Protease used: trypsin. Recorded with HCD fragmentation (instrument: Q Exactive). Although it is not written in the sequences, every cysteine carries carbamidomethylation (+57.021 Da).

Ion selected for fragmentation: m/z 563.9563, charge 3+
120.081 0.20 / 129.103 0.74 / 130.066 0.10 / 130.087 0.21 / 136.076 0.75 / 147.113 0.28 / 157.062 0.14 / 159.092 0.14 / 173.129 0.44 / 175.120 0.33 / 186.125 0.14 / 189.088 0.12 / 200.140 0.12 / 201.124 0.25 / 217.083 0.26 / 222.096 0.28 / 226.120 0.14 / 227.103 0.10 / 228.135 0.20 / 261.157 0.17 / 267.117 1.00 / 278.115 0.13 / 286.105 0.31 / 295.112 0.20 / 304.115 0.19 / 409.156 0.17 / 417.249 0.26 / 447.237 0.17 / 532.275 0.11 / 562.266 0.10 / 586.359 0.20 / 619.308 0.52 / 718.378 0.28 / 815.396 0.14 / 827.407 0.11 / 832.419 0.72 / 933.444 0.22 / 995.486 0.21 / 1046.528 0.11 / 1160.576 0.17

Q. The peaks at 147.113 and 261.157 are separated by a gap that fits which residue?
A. A gap of 114.044 fits asparagine (N), residue mass 114.043.

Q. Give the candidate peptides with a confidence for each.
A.
#1 ISSEININKEDWNK, 99%

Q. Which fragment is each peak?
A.
- 129.103: y1-H2O
- 130.087: y1-NH3
- 147.113: y1
- 159.092: imm. W
- 173.129: a2
- 201.124: b2
- 261.157: y2
- 286.105: int SSE-H2O
- 304.115: int SSE
- 447.237: y3
- 562.266: y4
- 933.444: y7
- 1046.528: y8
- 1160.576: y9